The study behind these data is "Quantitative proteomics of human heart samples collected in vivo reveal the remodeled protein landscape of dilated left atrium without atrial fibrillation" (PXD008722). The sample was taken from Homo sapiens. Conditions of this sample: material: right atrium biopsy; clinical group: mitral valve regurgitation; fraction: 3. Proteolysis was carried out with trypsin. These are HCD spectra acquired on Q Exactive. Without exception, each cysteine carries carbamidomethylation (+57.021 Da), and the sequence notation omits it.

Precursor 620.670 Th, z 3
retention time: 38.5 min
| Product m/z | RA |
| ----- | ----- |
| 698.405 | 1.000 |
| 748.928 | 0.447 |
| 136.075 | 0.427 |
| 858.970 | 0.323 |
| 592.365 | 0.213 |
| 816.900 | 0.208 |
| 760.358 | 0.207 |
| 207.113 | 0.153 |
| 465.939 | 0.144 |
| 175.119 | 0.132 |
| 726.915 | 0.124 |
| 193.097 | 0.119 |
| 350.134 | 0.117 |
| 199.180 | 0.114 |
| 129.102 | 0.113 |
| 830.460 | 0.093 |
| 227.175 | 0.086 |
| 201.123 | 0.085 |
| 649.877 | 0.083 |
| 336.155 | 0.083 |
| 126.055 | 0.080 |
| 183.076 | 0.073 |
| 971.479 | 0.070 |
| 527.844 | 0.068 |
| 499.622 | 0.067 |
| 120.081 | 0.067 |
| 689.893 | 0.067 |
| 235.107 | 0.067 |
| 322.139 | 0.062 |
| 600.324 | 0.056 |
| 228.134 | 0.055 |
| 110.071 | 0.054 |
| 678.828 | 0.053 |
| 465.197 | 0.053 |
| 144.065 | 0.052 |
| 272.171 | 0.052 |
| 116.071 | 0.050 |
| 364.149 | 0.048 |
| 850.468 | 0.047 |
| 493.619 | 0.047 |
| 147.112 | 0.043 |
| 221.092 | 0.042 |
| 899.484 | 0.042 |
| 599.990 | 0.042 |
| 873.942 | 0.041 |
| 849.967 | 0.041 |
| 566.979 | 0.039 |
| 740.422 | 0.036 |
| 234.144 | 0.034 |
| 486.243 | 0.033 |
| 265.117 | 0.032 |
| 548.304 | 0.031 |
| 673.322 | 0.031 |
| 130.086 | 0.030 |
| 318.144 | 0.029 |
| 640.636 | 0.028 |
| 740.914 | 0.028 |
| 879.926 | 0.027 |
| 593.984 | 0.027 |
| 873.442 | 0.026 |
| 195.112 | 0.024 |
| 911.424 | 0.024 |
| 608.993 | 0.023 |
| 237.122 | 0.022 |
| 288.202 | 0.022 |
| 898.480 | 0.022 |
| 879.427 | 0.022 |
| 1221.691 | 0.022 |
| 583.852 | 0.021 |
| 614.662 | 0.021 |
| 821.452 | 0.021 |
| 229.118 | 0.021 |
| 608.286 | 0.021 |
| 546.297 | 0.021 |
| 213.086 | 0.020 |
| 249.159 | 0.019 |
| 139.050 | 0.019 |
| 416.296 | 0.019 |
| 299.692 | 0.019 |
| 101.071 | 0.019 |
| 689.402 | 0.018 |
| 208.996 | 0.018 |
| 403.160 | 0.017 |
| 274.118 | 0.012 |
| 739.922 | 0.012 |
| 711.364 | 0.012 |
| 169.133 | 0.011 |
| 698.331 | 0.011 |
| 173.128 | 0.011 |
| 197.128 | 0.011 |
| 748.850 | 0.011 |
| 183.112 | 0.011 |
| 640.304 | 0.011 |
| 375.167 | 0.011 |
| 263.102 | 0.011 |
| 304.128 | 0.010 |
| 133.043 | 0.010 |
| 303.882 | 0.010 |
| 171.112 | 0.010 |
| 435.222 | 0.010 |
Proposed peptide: [Acetyl]-TGYTPDEKLRLQQLR, 99%
Monoisotopic mass: 1858.9901 Da | Intensity explained: 57% | Bonds covered: 9 of 14 | Protein: NADH dehydrogenase [ubiquinone] 1 beta subcomplex subunit 6 (NDUFB6, O95139) | Location: 2-16 | Protein's organism: Homo sapiens | Residues whose order the peaks leave open: K8-Q13
Fragment annotation: 101.071 = imm(Q); 116.071 = a1+; 136.075 = imm(Y); 144.065 = b1+; 175.119 = y1+; 183.076 = b2-H2O+; 193.097 = internal GY-CO; 213.086 = internal PD; 221.092 = internal GY; 237.122 = internal YT-CO; 265.117 = internal YT; 288.202 = y2+; 304.128 = internal GYT-H2O; 322.139 = internal GYT; 336.155 = a3+; 364.149 = b3+; 465.197 = b4+; 499.622 = y12+++; 527.844 = y8++; 583.852 = y9-NH3++; 592.365 = y9++; 614.662 = prec-H2O+++; 649.877 = y10++; 689.402 = y11-H2O++; 689.893 = y11-NH3++; 698.405 = y11++; 739.922 = y12-H2O++; 740.422 = y12-NH3++; 748.928 = y12++; 821.452 = y13-H2O++; 830.460 = y13++; 849.967 = y14-H2O++; 850.468 = y14-H2O++ iso1; 858.970 = y14++
Probable co-eluting peptide: SFDIPPPPM[Oxidation]DEKHPYYNSISK (4+, m/z 620.30): 147.112 = y1+; 234.144 = y2+; 235.107 = b2+; 350.134 = b3+; 548.304 = y5+; 711.364 = y6+; 971.479 = y8+